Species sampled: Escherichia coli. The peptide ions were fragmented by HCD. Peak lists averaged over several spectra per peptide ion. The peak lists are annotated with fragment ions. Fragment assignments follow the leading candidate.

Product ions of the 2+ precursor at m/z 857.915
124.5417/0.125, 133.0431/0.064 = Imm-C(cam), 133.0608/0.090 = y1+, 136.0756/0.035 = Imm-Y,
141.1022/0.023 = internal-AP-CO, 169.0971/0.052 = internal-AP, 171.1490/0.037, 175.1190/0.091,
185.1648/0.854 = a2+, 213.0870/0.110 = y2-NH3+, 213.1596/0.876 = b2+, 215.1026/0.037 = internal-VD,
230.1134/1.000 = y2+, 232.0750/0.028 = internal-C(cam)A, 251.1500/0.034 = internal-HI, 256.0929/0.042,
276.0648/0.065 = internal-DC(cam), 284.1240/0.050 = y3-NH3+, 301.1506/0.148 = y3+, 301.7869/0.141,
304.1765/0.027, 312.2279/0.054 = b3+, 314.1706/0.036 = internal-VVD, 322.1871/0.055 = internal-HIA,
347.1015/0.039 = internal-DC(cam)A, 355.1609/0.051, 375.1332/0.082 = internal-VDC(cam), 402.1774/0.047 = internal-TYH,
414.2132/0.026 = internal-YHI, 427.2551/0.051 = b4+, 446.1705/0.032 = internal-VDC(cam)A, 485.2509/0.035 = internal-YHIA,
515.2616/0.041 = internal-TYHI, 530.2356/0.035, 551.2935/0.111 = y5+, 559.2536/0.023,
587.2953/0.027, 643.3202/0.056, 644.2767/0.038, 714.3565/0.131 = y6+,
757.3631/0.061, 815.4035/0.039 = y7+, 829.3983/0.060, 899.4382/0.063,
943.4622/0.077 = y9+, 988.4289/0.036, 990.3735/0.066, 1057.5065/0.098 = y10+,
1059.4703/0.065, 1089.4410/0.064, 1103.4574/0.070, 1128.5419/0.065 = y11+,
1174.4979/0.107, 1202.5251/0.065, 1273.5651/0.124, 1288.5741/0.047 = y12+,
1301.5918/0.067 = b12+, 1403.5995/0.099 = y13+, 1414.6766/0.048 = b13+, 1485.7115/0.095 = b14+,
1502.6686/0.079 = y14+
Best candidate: IVVDC(cam)ANGATYHIAPN - high
Monoisotopic mass: 1713.8145 Da; Share of listed intensity explained: 77%; Protein match: Phosphoglucosamine mutase (glmM, P31120); Protein positions: 177-192; Residues the ladder does not order: I1-V2, G8-A9